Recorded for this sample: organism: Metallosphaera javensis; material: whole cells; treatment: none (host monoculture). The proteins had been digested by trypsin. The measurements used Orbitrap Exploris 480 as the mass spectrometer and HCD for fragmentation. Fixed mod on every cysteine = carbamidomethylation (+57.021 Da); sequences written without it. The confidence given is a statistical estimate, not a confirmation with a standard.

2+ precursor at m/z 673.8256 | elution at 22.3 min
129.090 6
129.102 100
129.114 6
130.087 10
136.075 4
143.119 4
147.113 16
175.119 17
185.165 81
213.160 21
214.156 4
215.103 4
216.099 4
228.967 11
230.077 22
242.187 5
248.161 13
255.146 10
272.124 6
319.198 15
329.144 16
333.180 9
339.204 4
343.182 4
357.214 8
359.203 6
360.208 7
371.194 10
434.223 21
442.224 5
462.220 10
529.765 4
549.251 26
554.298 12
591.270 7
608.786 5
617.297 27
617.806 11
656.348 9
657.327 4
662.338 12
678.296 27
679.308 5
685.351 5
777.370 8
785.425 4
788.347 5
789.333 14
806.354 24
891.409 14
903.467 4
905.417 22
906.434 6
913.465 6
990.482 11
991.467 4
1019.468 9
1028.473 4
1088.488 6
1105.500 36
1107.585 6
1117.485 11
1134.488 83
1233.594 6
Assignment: LVDNVQSEEGEK (confidence 0.99)
Mass error: +0.4 ppm | Intensity explained: 52% | Cleavages seen: 9 of 11 | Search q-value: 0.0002 | Neutral mass: 1345.637 Da
Fragment annotation: 147.113 y1; 333.180 y3; 462.220 y4; 591.270 y5; 678.296 y6; 806.354 y7; 905.417 y8; 1019.468 y9; 1134.488 y10; 213.160 b2; 442.224 b4; 129.102 y1-H2O; 130.087 y1-NH3; 788.347 y7-H2O; 789.333 y7-NH3; 1117.485 y10-NH3; 185.165 a2; 329.144 int(VDN)